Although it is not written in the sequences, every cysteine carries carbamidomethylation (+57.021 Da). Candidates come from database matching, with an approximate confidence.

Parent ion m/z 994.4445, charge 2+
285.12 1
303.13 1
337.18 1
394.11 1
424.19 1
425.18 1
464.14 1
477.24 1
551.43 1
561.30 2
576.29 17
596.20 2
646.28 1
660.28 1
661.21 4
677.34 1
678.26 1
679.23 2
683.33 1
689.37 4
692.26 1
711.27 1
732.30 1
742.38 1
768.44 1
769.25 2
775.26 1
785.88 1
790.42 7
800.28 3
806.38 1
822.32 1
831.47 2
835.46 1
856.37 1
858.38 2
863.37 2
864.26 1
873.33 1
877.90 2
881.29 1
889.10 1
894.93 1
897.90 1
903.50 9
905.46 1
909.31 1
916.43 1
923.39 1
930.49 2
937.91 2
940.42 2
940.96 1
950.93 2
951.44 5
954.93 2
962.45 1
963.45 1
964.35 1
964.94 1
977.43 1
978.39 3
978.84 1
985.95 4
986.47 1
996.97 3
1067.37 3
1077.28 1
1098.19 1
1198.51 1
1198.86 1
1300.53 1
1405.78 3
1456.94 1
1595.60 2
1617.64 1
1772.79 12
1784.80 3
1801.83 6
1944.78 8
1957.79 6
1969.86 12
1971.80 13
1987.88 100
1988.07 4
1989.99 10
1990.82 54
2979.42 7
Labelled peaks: 1987.88 precursor, 576.29 y5, 1772.79 y16, 903.50 y8, 790.42 y7, 689.37 y6, 661.21 b6-H2O, 1067.37 b10-H2O, 679.23 b6, 877.90 y16-H2O++, 950.93 y17++, 881.29 b8, 864.26 b8-NH3
Possible identities:
  SQCTSDSDGFLTIGCLAR 0.90
Calculated monoisotopic mass: 1986.8775 Da; Precursor mass error: -1.5 ppm; Bonds covered: 8 of 17; Neutral mass: 1986.874 Da

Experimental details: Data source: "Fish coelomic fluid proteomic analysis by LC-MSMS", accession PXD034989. Proteins were digested with trypsin. The measurements were made on timsTOF Pro.